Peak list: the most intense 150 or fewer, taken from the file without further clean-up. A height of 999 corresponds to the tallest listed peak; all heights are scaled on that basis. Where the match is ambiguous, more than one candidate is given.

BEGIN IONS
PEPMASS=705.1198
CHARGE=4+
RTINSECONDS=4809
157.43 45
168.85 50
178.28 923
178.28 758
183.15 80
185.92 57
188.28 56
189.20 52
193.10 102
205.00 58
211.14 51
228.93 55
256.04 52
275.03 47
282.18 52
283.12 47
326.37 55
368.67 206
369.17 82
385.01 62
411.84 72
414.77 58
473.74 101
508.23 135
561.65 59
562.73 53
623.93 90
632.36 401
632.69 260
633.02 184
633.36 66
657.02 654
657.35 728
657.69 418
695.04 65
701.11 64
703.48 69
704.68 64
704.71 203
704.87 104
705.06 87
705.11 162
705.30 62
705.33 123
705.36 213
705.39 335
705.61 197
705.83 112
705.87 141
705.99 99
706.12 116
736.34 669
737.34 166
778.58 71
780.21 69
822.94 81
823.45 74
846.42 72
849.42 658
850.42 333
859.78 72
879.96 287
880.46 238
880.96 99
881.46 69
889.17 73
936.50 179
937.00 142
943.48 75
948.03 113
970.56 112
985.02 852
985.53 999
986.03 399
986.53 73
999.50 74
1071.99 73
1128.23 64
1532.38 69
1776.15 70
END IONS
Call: HQQNIDIPIDFLFEHPTIAQLAEK (90%)
Chemical formula: C129H197N33O38
Calculated mass: 2816.4497 Da
Explained intensity: 53%
Bond coverage: 6 of 23
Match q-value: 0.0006
Protein: Plipastatin synthase subunit E (ppsE, O31827)
Protein's organism: Bacillus subtilis
Neutral mass: 2816.450 Da
Fragment ions: 985.53 (y17^2 iso1) | 985.02 (y17^2) | 657.35 (y17^3 iso1) | 736.34 (b6) | 849.42 (b7) | 657.02 (y17^3) | 657.69 (y17^3 iso2) | 986.03 (y17^2 iso2) | 850.42 (b7 iso1) | 879.96 (y15^2) | 880.46 (y15^2 iso1) | 368.67 (b6^2) | 936.50 (y16^2) | 737.34 (b6 iso1) | 937.00 (y16^2 iso1) | 508.23 (b4) | 970.56 (y9) | 473.74 (b8^2) | 880.96 (y15^2 iso2) | 369.17 (b6^2 iso1) | 183.15 (int(IP-CO)) | 986.53 (y17^2 iso3) | 881.46 (y15^2 iso3) | 211.14 (int(IP))

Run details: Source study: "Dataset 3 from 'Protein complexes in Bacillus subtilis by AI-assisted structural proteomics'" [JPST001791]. organism=Bacillus subtilis subsp. subtilis str. 168. Protease for the digest: trypsin. Mass spectrometer used: Orbitrap Fusion Lumos.